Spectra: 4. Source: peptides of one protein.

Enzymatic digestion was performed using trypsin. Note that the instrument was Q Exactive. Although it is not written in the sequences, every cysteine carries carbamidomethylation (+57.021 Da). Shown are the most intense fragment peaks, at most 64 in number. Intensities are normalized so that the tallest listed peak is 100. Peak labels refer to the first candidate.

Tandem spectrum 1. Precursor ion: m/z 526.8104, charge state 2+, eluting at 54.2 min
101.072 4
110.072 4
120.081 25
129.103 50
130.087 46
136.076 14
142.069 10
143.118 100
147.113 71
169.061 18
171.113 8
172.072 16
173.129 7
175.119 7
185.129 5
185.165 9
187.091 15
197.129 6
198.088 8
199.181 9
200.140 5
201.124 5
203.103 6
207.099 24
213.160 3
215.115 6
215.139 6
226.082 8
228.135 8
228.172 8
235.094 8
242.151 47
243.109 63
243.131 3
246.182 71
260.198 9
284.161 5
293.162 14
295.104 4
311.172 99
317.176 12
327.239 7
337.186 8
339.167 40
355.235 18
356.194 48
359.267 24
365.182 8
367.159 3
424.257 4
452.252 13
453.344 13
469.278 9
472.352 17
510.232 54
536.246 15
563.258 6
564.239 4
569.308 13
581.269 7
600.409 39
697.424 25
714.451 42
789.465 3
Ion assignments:
mz,ion
101.072,imm. Q
129.103,y1-H2O
130.087,y1-NH3
147.113,y1
169.061,b2
198.088,a3
226.082,b3
228.135,internal GGI
228.172,y2-H2O
242.151,internal GAL
243.109,internal NGA
246.182,y2
311.172,a4
339.167,b4
355.235,internal GALI
356.194,internal INGA
359.267,y3
472.352,y4
510.232,b6
563.258,b7-H2O
564.239,b7-NH3
581.269,b7
600.409,y6
697.424,y7-NH3
714.451,y7
Candidate sequences:
1. [-17.0265]-QGGINGALIVK (very strong)

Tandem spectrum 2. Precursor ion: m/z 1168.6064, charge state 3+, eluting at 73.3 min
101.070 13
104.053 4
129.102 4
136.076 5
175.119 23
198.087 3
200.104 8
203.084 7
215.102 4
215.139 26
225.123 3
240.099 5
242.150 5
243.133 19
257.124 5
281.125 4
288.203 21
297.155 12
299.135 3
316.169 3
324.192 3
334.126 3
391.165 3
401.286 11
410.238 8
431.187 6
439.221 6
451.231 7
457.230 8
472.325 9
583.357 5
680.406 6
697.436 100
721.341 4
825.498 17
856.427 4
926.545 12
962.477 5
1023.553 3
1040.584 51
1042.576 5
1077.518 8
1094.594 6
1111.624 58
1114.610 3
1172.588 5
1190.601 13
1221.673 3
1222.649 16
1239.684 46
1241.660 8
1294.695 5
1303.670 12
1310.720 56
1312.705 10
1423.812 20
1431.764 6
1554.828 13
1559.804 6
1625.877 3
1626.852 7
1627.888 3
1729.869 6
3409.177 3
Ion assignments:
mz,ion
101.070,imm. Q
104.053,imm. M
136.076,imm. Y
175.119,y1
200.104,internal AQ
203.084,internal MA
215.102,internal VD
215.139,a2
225.123,b2-H2O
242.150,internal LQ
243.133,b2
257.124,internal QQ
288.203,y2
297.155,internal PQA
316.169,internal AML
324.192,b3-H2O
334.126,internal MAM
391.165,internal STMA
401.286,y3
410.238,internal PQAI
439.221,b4-H2O
457.230,b4
472.325,y4
583.357,y5-NH3
680.406,y6-NH3
697.436,y6
721.341,b6
825.498,y7
926.545,y8
1023.553,y9-NH3
1040.584,y9
1077.518,b9
1094.594,y10-NH3
1111.624,y10
1172.588,b10-H2O
1190.601,b10
1221.673,y11-H2O
1222.649,y11-NH3
1239.684,y11
1310.720,y12
1423.812,y13
1431.764,b12
1554.828,y14
1559.804,b13
1625.877,y15
1729.869,b15-H2O
Candidate sequences:
1. EIVDYTKNNILQQSTMAMLAQANTQPQAILR (very strong)

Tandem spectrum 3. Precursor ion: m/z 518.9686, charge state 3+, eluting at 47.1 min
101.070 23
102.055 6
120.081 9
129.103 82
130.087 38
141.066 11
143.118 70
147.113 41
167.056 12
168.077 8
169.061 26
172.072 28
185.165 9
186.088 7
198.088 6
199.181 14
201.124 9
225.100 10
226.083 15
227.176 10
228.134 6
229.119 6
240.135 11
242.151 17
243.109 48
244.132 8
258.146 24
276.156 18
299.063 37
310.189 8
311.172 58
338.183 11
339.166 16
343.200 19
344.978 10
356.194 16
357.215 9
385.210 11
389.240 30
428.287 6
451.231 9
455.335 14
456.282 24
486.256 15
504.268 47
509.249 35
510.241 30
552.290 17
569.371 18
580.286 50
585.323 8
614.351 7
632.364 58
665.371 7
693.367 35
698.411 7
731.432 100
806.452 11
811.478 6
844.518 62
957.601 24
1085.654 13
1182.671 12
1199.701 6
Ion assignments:
mz,ion
101.070,a1
102.055,imm. E
129.103,y1-H2O
130.087,y1-NH3
147.113,y1
168.077,b2-H2O
169.061,b2-NH3
172.072,internal NG
186.088,b2
199.181,internal LI-CO
201.124,internal DI-CO
225.100,b3-H2O
226.083,b3-NH3
227.176,internal LI
228.134,internal IN
229.119,internal DI
242.151,internal GAL
243.109,b3
244.132,internal KD
258.146,y2-H2O
276.156,y2
338.183,b4-H2O
339.166,b4-NH3
343.200,internal VKD
356.194,b4
357.215,y6-H2O++
389.240,y3
456.282,internal IVKD
486.256,y4-H2O
504.268,y4
509.249,b6-H2O
580.286,b7-H2O
614.351,y5-H2O
632.364,y5
693.367,b8-H2O
731.432,y6
806.452,b9-H2O
844.518,y7
957.601,y8
1085.654,y10
1182.671,y11-NH3
1199.701,y11
Candidate sequences:
1. QGGINGALIVKDIEK (very strong)

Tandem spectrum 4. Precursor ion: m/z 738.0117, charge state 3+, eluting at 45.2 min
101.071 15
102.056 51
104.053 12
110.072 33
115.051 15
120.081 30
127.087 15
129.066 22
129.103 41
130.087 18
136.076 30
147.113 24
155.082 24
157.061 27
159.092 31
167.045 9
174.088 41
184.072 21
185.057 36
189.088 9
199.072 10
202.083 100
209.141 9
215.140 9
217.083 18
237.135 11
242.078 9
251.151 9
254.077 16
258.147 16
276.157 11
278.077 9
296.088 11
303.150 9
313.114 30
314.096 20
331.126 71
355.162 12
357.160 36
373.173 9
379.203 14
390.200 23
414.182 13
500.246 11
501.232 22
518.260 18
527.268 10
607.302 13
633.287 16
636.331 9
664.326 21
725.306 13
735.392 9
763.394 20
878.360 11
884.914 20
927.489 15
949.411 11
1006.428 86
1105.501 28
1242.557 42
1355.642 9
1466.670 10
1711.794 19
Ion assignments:
mz,ion
101.071,imm. Q
102.056,imm. E
104.053,imm. M
110.072,imm. H
127.087,internal GP-CO
129.066,internal GA
129.103,y1-H2O
130.087,y1-NH3
147.113,y1
155.082,internal GP
174.088,a2
184.072,b2-H2O
185.057,b2-NH3
189.088,internal SE-CO
199.072,internal SE-H2O
202.083,b2
209.141,internal HV-CO
217.083,internal SE
237.135,internal HV
251.151,internal LH
258.147,y2-H2O
276.157,y2
313.114,b3-H2O
314.096,b3-NH3
331.126,b3
357.160,internal PMQ
373.173,y3-NH3
390.200,y3
414.182,internal GPMQ
500.246,y4-H2O
501.232,b5
518.260,y4
607.302,internal PMQLH
633.287,y5
884.914,y16++
949.411,y8
1006.428,y9
1105.501,y10
1242.557,y11
1355.642,y12
1466.670,y13-NH3
1711.794,y15
Candidate sequences:
1. NSELGPMQLHVGANMDQNEK (very strong)

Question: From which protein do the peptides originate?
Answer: Flagellin (flaB, A0A0B7GXE1, Treponema phagedenis).

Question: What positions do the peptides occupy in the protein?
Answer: QGGINGALIVK (15-25), QGGINGALIVKDIEK (15-29), NSELGPMQLHVGANMDQNEK (143-162), EIVDYTKNNILQQSTMAMLAQANTQPQAILR (252-282).

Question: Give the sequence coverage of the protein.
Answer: Residue count: 66 covered of 285 total (23%).